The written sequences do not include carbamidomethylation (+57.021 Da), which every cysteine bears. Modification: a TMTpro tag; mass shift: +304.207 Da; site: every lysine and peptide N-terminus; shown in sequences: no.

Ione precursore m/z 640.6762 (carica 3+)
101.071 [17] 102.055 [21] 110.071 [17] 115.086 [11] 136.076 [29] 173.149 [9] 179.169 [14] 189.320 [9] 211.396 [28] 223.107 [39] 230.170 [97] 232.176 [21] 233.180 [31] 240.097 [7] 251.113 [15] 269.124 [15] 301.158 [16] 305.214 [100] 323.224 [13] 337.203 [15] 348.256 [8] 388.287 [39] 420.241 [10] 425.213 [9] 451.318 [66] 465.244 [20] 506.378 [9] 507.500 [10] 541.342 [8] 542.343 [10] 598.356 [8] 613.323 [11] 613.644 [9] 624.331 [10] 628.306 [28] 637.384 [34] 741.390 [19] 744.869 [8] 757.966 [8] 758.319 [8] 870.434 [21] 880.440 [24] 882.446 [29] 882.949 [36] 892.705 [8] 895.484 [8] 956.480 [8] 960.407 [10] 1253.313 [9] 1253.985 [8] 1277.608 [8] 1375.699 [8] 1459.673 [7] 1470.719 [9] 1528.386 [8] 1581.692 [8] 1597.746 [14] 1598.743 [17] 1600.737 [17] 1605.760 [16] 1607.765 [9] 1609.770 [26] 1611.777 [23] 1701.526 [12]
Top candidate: CYLEREQGEK
Confidence in the match: very strong
Modified residues: only the fixed ones
Chemical formula: C70[13C]14H136N18[15N]4O26S
Precursor mass error: -0.0 ppm
Share of listed intensity explained: 30%
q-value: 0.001
Protein: DNA mismatch repair protein Msh2 (MSH2, P43246)
Peak annotations:
m/z 101.071: imm. Q
m/z 102.055: imm. E
m/z 136.076: imm. Y
m/z 305.214: whole tag
m/z 451.318: y1
m/z 465.244: b1
m/z 628.306: b2
m/z 637.384: y3
m/z 741.390: b3
m/z 870.434: b4

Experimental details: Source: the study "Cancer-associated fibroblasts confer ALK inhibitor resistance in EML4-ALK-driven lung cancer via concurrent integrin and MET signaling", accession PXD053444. The biological source of the sample is Homo sapiens. Sample conditions: run type: fraction series; extract: whole proteome (no phospho-enrichment); tmt channels: vehicle (DMSO) or ALK inhibitor (AL1), monoculture or coculture with fibroblasts, 4 replicates each; fraction: 11. The protein sample was treated with trypsin for digestion. The fragmentation method was HCD, and the measurements were made on Q Exactive.